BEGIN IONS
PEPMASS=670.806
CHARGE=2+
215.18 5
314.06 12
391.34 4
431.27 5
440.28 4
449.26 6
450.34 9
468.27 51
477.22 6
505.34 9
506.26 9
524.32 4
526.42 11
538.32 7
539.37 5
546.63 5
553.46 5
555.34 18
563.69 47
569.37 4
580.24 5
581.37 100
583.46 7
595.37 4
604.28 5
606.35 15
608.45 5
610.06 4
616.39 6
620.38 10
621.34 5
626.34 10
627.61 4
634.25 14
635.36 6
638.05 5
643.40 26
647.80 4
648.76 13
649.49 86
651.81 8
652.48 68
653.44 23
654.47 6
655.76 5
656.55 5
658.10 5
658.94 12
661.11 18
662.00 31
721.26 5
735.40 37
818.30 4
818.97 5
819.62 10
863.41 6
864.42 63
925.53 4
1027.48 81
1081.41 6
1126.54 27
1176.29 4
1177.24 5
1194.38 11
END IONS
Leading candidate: VDVYEDNDMLK, 99%
Modifications: none
Calculated mass: 1339.5966 Da
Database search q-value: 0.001
Protein's organism: Bacteroides thetaiotaomicron
Observed mass: 1339.597 Da
Interpreted peaks: y8 = 1027.48, y7 = 864.42, y9²⁺ = 563.69, y6 = 735.40, parent-H2O²⁺ = 662.00, y9 = 1126.54, b5 = 606.35, b3 = 314.06, y5 = 620.38, y4 = 506.26, y8-H2O²⁺ = 505.34, b4 = 477.22, a4 = 449.26, b9 = 1081.41, b6 = 721.26, b2 = 215.18, b7-NH3 = 818.30, y3 = 391.34

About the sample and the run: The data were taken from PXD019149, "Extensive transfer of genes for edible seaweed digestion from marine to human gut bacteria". Species: Bacteroides thetaiotaomicron. Experimental condition: strain: 3731. The digesting enzyme was trypsin. Analysis was carried out on LTQ Orbitrap Classic. Low-resolution MS/MS; allow 0.5 m/z on fragment masses.